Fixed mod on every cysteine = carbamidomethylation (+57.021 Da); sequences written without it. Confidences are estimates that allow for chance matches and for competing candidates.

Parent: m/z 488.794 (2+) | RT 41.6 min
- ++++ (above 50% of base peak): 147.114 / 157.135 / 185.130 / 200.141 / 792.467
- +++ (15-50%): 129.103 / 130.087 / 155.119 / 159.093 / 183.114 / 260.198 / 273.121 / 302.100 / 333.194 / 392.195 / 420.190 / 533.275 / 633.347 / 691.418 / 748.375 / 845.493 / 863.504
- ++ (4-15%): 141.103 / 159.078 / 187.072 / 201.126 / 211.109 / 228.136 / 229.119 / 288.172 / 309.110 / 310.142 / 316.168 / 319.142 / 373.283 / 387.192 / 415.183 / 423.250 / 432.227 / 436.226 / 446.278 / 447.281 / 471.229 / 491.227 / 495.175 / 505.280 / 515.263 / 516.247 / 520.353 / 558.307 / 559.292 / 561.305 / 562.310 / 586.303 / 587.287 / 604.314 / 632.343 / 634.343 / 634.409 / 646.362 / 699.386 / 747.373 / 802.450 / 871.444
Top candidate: LATGNFIIK 99%
Mods: none | Formula: C46H77N11O12 | Cleavages seen: 7 of 8 | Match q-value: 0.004 | Neutral mass: 975.573 Da
Fragment ions: {"y1": 147.114, "y2": 260.198, "y3": 373.283, "y4": 520.353, "y6": 691.418, "y7": 792.467, "y8": 863.504, "b2": 185.130, "b6": 604.314, "y1-H2O": 129.103, "y1-NH3": 130.087, "y8-H2O": 845.493, "y8-H2O++": 423.250, "b6-H2O": 586.303, "b6-NH3": 587.287, "b7-H2O": 699.386, "a2": 157.135, "int. TG": 159.078, "int. TGN": 273.121, "int. GNF": 319.142, "int. TGNF": 420.190, "int. GNFI": 432.227}

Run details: The protease here was trypsin. Instrument used: Orbitrap Exploris 480. Fragmentation used: HCD.